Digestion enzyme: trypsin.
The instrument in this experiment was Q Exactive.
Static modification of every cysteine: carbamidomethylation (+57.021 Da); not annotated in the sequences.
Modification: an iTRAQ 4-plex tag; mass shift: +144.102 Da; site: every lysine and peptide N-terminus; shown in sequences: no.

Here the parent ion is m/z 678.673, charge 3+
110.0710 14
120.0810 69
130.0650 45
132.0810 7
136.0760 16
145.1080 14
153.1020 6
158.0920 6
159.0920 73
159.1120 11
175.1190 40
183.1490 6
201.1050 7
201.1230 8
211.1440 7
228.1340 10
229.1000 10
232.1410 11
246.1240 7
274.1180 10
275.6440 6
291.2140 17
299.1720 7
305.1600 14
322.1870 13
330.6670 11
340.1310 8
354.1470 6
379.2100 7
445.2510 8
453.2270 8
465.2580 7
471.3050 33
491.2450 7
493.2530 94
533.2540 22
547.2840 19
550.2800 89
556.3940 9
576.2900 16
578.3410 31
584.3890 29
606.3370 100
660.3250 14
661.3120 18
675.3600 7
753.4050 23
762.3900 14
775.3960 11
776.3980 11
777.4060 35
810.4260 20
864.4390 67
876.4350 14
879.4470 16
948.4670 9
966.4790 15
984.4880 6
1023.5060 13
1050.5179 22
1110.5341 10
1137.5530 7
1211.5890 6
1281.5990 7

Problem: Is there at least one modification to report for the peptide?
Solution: No, nothing to report.

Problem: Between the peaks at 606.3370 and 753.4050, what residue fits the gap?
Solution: The gap is 147.0680, which matches phenylalanine (F), residue mass 147.0684.

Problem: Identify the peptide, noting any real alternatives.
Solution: SFNIFGSSWSVQPMFR
ID confidence: almost certain

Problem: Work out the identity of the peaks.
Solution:
175.1190  y1
322.1870  y2
453.2270  y3
550.2800  y4
275.6440  y4++
777.4060  y6
864.4390  y7
1050.5179  y8
1137.5530  y9
1281.5990  y11
232.1410  b1
379.2100  b2
493.2530  b3
606.3370  b4
753.4050  b5
810.4260  b6
984.4880  b8
158.0920  y1-NH3
305.1600  y2-NH3
533.2540  y4-NH3
661.3120  y5-NH3
879.4470  b7-H2O
966.4790  b8-H2O
465.2580  a3
578.3410  a4
201.1050  int PM-CO
228.1340  int NI
229.1000  int PM
246.1240  int SW-CO
274.1180  int SW
120.0810  imm(F)
159.0920  imm(W)
145.1080  whole tag